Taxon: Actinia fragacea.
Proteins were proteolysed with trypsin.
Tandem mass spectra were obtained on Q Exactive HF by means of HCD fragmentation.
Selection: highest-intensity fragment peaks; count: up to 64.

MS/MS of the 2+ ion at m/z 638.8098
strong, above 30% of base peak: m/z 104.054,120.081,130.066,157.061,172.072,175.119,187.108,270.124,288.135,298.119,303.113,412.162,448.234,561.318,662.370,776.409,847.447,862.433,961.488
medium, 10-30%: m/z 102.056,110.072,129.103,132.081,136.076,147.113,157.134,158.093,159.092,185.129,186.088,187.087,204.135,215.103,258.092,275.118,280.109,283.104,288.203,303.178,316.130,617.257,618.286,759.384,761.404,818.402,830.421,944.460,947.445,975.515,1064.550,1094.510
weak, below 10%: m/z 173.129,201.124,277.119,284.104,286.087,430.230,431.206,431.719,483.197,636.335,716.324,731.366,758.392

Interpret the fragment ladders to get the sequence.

Precursor m/z 638.8098 at 2+ works out to 1275.605 Da neutral mass.

For the y series, read from the C-terminus and start from water plus a proton (19.018):
y1 175.119: +156.101 = R
y2 288.203: +113.084 = L/I
y3 448.234: +160.031 = C(+57.02)
y4 561.318: +113.084 = L/I
y5 662.370: +101.052 = T
y6 776.409: +114.039 = N
y7 847.447: +71.038 = A
y8 961.488: +114.041 = N
What remains between the final y ion and the whole peptide (MH+)? 315.12 = a mass that would fit E + W

These singly charged ions give only part of the sequence: {315.12}NANTLC(+57.02)LR. Each L may be isoleucine.

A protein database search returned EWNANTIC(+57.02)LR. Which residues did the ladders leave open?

EW weighs 315.122, for the gap of 315.12.
Peptide mass: 1275.603 Da (calculated).

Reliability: firm, 99%
What each peak is: a1 (102.06), y1-NH3 (158.09), W immonium (159.09), y1 (175.12), int. NA (186.09), a2 (288.14), y2 (288.20), b2-H2O (298.12), b2 (316.13), b3-H2O (412.16), y3-NH3 (431.21), y3 (448.23), b4-H2O (483.20), y4 (561.32), y5 (662.37), y6-H2O (758.39), y6-NH3 (759.38), y6 (776.41), y7-NH3 (830.42), y7 (847.45), y8-NH3 (944.46), y8 (961.49)